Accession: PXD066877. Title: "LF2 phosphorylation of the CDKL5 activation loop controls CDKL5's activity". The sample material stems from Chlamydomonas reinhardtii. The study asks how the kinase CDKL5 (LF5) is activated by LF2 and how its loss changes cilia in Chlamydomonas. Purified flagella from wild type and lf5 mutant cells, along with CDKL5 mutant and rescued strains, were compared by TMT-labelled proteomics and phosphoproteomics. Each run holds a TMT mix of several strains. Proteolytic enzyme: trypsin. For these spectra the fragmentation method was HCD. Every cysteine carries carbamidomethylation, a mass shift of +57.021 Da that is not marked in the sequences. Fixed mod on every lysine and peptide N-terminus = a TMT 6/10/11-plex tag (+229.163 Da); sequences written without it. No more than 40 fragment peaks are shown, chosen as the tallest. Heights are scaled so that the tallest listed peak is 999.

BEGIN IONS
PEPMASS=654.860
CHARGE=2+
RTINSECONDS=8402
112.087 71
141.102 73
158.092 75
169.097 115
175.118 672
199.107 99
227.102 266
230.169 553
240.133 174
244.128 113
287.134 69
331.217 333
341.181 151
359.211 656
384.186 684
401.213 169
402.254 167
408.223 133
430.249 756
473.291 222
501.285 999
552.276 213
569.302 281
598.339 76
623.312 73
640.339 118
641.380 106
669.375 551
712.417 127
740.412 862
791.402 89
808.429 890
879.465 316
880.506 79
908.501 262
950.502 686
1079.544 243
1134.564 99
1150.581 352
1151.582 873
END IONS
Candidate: EAAPAAPAPER
P(correct): 99%
Modified residues: only the fixed ones; Formula: C54[13C]4H94N15[15N]O18; Intensity explained: 86%; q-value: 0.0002
Peaks accounted for:
112.09 → imm R-NH3
141.10 → int(AP-CO)
158.09 → y1-NH3+
169.10 → int(AP)
175.12 → y1+
199.11 → int(PE-CO)
227.10 → int(PE)
230.17 → whole tag
240.13 → int(AAP)
287.13 → y2-NH3+
331.22 → a1+
359.21 → b1+
384.19 → y3-NH3+
401.21 → y3+
402.25 → a2+
408.22 → int(PAAPA)
430.25 → b2+
473.29 → a3+
501.29 → b3+
552.28 → y5-NH3+
569.30 → y5+
598.34 → b4+
623.31 → y6-NH3+
640.34 → y6+
641.38 → a5+
669.38 → b5+
712.42 → a6+
740.41 → b6+
791.40 → y8-NH3+
808.43 → y8+
879.47 → y9+
880.51 → a8+
908.50 → b8+
950.50 → y10+